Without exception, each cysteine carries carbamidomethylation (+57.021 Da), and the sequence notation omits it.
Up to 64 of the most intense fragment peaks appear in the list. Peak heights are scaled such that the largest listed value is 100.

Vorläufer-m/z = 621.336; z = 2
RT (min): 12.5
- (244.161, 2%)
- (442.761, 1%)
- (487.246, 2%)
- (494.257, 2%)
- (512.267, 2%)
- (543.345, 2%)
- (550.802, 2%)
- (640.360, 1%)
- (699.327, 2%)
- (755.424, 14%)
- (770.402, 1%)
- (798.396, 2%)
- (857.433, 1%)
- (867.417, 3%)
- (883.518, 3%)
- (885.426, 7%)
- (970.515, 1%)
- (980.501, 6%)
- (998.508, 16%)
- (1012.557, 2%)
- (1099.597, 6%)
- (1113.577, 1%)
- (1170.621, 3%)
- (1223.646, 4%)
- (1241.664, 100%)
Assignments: y2 +PK = 244.161, y5 +VSI = 543.345, y7 +PD = 755.424, y8 +K = 883.518, y9 +E = 1012.557, y10 +S = 1099.597, y11 +A = 1170.621, b5 = 487.246, b7 +PD = 699.327, b8 +V = 798.396, b9 +S = 885.426, b10 +I = 998.508, y6-H2O = 640.360, b9-H2O = 867.417, b10-H2O = 980.501, a8 = 770.402, a9 = 857.433, a10 = 970.515, precursor = 1241.664, int(PDVSI) = 512.267
Call: AASEKPDVSIPK
Confidence: very strong
Chemical formula: C54H92N14O19
Bonds covered: 9 of 11
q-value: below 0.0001
Protein: Letm1 RBD domain-containing protein (PDIGIT_LOCUS2231, A0A9W4U4E5)
Location: 83-94
Observed mass: 1240.657 Da
Residues the ladder does not order: P6-D7, P11-K12

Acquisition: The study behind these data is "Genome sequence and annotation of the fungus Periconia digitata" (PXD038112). Sample: Periconia digitata. Sample conditions: strain: Y3 (CNCM I-4278); material: mycelium. Digested with trypsin. Measured on timsTOF Pro.